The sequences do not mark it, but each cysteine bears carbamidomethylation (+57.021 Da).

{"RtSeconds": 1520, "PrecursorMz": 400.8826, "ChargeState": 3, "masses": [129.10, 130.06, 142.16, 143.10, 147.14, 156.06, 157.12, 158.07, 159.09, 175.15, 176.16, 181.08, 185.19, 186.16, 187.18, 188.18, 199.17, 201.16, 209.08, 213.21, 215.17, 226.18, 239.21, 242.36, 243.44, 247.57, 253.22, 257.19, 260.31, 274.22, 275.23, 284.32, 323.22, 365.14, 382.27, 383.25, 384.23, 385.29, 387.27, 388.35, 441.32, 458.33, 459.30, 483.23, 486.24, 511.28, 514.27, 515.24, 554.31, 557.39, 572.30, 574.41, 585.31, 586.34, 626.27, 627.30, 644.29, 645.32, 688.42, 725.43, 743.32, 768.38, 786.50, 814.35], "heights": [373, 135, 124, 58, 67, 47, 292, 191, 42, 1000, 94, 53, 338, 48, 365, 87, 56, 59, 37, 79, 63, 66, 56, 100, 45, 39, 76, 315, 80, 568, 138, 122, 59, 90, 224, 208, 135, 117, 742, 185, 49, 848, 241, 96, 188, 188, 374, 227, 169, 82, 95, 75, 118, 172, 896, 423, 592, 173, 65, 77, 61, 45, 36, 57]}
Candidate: ENREDVAIVR
Match confidence: near certain
Other possibilities: n/a
Error: +0.1 ppm; Explained intensity: 57%; Bonds covered: 5 of 9; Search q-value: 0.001; Protein's organism: Mycolicibacterium smegmatis; Measured neutral mass: 1199.626 Da; Order taken from the database: E1-D5
Labelled peaks: 175.15 -> y1, 626.27 -> b5-H2O, 458.33 -> y4, 387.27 -> y3, 644.29 -> b5, 274.22 -> y2, 627.30 -> b5-H2O isotope, 257.19 -> y2-NH3, 157.12 -> y1-H2O, 459.30 -> y4 isotope, 382.27 -> b3-H2O, 511.28 -> b4-H2O, 388.35 -> y3 isotope, 645.32 -> b5 isotope, 557.39 -> y5, 725.43 -> b6-H2O, 226.18 -> b2-H2O, 743.32 -> b6, 814.35 -> b7, 441.32 -> y4-NH3

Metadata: The sample was prepared from Mycolicibacterium smegmatis. Sample details: material: whole cells; medium: Middlebrook 7H9; time: mid-exponential phase (OD600 0.8); genotype: wild type. The sample was digested using trypsin. These spectra were measured on Orbitrap Fusion. MS2 resolution: low (0.5 m/z tolerance).